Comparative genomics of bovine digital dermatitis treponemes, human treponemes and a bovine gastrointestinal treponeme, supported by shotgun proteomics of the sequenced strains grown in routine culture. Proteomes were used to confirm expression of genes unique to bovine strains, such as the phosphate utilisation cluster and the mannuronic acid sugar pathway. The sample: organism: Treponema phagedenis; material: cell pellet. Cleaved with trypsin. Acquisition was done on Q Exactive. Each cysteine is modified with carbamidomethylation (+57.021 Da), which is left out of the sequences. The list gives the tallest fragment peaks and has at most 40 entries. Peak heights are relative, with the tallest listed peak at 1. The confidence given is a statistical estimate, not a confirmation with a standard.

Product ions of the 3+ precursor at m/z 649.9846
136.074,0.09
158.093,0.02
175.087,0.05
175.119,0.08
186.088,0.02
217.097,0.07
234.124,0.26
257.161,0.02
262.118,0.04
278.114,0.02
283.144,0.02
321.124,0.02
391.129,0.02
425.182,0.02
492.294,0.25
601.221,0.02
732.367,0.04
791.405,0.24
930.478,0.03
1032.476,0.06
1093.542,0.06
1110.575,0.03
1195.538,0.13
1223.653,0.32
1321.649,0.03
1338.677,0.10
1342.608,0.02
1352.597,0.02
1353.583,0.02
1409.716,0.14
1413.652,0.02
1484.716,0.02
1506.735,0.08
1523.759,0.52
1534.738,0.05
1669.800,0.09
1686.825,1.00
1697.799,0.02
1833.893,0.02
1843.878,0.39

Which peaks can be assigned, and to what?
immonium Y = 136.074; y1-NH3 = 158.093; y1 = 175.119; internal NA = 186.088; a2 = 234.124; y2-NH3 = 257.161; b2 = 262.118; internal YN = 278.114; b3 = 425.182; y4 = 492.294; y7 = 791.405; y8-NH3 = 930.478; y9-NH3 = 1093.542; y9 = 1110.575; y10 = 1223.653; y11-NH3 = 1321.649; y11 = 1338.677; y12 = 1409.716; y13-NH3 = 1506.735; y13 = 1523.759; y14-NH3 = 1669.800; y14 = 1686.825; y15 = 1833.893

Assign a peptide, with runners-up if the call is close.
NFYNADLYRPSDFAVR
Probability correct: 0.99

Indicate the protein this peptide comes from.
Outer membrane protein assembly factor BamA (yaeT, A0A0B7GPX9, Treponema phagedenis), residues 592 to 607; the same sequence is also encoded elsewhere (other genes: 1).

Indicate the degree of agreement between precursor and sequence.
Using the theoretical m/z of 649.9831, one obtains an error of +2.3 ppm.

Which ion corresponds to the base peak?
Identity of m/z 1686.825: y14 - the last 14 residues (YNADLYRPSDFAVR), charge 1+.